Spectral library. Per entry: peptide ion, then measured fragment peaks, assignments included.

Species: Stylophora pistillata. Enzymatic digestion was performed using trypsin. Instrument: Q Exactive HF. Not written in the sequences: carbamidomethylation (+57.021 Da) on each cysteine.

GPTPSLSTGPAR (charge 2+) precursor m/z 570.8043
1. 120.081; 0.03
2. 127.086; 0.25 a2
3. 129.102; 0.11
4. 130.086; 0.02
5. 136.075; 0.03
6. 147.112; 0.08
7. 155.081; 0.37 b2
8. 157.097; 0.09 int(PS-CO)
9. 175.118; 0.18 y1
10. 181.097; 0.03 int(PT-H2O)
11. 185.092; 0.13 int(PS)
12. 187.071; 0.04
13. 187.107; 0.03
14. 199.107; 0.04 int(PT)
15. 210.123; 0.12
16. 211.107; 0.11
17. 215.904; 0.05
18. 217.081; 0.03
19. 228.133; 0.09 a3
20. 256.129; 0.21 b3
21. 260.196; 0.03
22. 268.128; 0.03
23. 280.165; 0.05
24. 312.155; 0.08
25. 318.122; 0.03
26. 335.148; 0.03
27. 361.772; 0.03
28. 400.229; 0.12 y4
29. 443.241; 0.44 y9(2+)
30. 484.761; 0.28 y10-H2O(2+)
31. 501.276; 0.11 y5
32. 506.271; 0.04
33. 510.302; 0.08
34. 527.328; 0.10
35. 535.266; 0.09
36. 553.311; 0.03
37. 588.309; 0.38 y6
38. 634.333; 0.03
39. 701.391; 0.21 y7
40. 788.424; 0.33 y8
41. 819.438; 0.04
42. 867.465; 0.03 y9-H2O
43. 885.476; 1.00 y9
44. 942.493; 0.03
45. 986.523; 0.14 y10
Conf.: 99%

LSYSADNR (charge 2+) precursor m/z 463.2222
1. 112.087; 0.01 immonium R-NH3
2. 119.049; 0.03
3. 120.081; 0.01
4. 125.107; 0.07
5. 128.107; 0.02
6. 129.102; 0.03
7. 136.076; 1.00 immonium Y
8. 155.118; 0.10
9. 158.093; 0.05 y1-NH3
10. 173.129; 0.49 a2
11. 175.119; 0.13 y1
12. 178.086; 0.02
13. 183.113; 0.05 b2-H2O
14. 201.123; 0.28 b2
15. 215.780; 0.02
16. 223.108; 0.32 int(SY-CO)
17. 233.092; 0.05 int(SY-H2O)
18. 251.103; 0.12 int(SY)
19. 255.109; 0.03
20. 266.114; 0.01
21. 272.135; 0.12 y2-NH3
22. 274.104; 0.01 int(SAD)
23. 289.162; 0.99 y2
24. 304.129; 0.01
25. 338.135; 0.01 int(SYS)
26. 346.177; 0.05 b3-H2O
27. 359.029; 0.07
28. 360.028; 0.11
29. 361.026; 0.01
30. 363.164; 0.02 y6(2+)
31. 370.135; 0.01
32. 387.161; 0.03 y3-NH3
33. 397.675; 0.01 y7-H2O(2+)
34. 404.188; 0.10 y3
35. 430.089; 0.04
36. 437.167; 0.01 int(YSAD)
37. 458.200; 0.03 y4-NH3
38. 475.226; 0.29 y4
39. 486.304; 0.03
40. 528.204; 0.01
41. 544.245; 0.02 y5-H2O
42. 545.230; 0.03 y5-NH3
43. 562.258; 0.94 y5
44. 572.240; 0.01
45. 682.297; 0.02
46. 707.311; 0.04 y6-H2O
47. 708.298; 0.04 y6-NH3
48. 725.321; 0.92 y6
49. 794.343; 0.11 y7-H2O
50. 795.335; 0.05
51. 812.353; 0.82 y7
52. 822.335; 0.06
Conf.: 99%